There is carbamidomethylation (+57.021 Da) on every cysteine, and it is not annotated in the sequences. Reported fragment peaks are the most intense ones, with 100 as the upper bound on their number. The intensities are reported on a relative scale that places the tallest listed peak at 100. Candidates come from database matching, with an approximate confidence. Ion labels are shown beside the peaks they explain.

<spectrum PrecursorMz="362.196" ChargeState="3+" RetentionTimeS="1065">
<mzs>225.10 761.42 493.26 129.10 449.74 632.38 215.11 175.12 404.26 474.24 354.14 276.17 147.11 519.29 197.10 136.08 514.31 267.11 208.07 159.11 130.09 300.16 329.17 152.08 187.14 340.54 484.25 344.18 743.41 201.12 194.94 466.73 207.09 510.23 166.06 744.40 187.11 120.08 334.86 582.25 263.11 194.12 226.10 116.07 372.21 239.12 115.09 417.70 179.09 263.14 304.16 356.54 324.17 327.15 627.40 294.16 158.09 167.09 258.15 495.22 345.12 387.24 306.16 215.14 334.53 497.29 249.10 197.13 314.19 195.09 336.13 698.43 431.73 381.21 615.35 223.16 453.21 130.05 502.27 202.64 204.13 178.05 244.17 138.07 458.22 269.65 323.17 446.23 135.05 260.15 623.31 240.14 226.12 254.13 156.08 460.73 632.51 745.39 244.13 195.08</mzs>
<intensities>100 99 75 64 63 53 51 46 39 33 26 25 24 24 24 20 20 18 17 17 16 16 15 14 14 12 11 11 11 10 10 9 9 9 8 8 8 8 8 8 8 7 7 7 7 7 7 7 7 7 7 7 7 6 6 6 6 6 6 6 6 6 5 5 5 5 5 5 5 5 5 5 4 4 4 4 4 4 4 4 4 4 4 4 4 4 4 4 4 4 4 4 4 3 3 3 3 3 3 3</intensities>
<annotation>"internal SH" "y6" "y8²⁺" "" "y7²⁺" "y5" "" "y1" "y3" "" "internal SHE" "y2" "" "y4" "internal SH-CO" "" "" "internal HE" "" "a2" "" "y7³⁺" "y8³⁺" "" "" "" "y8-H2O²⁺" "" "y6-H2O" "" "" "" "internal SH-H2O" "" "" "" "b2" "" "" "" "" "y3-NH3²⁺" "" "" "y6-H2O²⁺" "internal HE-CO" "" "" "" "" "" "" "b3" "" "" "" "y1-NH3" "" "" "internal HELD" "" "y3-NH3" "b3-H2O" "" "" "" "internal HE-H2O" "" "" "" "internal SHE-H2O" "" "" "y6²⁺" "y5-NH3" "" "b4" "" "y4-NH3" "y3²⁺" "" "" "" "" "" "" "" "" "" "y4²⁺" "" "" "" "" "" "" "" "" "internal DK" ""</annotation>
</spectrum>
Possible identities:
#1 VSHELDKTR | 0.99
Formula: C45H77N15O16; Matched intensity: 57%; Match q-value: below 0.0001; Source protein: Paramyosin (100174848, B3VTP0); Protein positions: 409-417; Stretches of unproven order: none

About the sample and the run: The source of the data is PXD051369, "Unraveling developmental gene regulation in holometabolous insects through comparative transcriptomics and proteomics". The sample originates from Bombyx mori. Recorded for this sample: material: whole animal; time: pupa, day 3 post-pupation; stage: pupa. Cleavage enzyme: trypsin. Setup: Orbitrap Exploris 480, HCD.